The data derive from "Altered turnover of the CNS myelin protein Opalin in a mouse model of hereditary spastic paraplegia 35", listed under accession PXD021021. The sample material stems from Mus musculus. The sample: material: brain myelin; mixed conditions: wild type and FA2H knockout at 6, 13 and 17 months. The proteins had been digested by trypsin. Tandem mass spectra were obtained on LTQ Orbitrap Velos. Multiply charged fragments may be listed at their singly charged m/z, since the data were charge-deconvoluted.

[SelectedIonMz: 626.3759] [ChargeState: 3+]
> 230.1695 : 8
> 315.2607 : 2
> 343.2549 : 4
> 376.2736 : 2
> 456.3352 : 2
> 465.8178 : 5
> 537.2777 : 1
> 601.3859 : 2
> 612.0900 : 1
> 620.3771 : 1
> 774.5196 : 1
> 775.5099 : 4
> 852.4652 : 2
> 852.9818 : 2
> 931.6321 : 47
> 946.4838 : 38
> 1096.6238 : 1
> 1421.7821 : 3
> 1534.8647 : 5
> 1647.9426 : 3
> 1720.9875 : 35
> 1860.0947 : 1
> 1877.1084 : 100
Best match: (tmt)-ILSC(pam)NDPTK(tmt)K(tmt)
Probability correct: 90%
Mods: a TMT 6/10/11-plex tag on the N-terminus, propionamide on C4, a TMT 6/10/11-plex tag on K9 and a TMT 6/10/11-plex tag on K10
Calculated mass: 1876.1061 Da
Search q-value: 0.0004
Source protein: TBC1 domain family member 24 (Tbc1d24, Q3UUG6)
Location: 158-167
Taxon: Mus musculus
Measured neutral mass: 1876.106 Da
Interpreted peaks: y1 = 376.27; y4 = 931.63; y8 = 1421.78; y9 = 1534.86; b1 = 343.25; b2 = 456.34; b6 = 946.48; a1 = 315.26; p-H2O+++ = 620.38; p = 1877.11; whole tag = 230.17